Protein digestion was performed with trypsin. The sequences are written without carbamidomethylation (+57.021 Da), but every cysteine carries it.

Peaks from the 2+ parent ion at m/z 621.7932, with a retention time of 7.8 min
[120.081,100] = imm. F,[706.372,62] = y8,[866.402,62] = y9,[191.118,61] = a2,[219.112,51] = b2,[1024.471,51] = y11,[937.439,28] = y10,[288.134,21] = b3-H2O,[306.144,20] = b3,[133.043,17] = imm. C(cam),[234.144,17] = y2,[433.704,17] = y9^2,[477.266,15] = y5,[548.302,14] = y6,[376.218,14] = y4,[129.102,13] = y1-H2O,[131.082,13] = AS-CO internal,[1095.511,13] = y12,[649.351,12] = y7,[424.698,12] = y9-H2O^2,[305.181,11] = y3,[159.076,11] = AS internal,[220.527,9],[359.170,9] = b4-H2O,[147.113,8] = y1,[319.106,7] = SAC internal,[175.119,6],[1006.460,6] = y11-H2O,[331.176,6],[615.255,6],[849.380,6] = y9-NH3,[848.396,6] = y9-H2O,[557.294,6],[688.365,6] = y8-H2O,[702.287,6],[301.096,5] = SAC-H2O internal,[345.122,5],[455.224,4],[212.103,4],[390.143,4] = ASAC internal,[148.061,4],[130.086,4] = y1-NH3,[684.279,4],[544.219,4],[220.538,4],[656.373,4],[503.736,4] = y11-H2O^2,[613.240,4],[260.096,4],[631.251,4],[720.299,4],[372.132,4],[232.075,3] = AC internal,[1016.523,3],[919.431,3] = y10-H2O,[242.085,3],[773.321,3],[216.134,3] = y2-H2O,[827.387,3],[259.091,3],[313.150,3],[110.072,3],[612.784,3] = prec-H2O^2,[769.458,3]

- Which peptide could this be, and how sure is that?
  1) FASACGTATAASK (firm)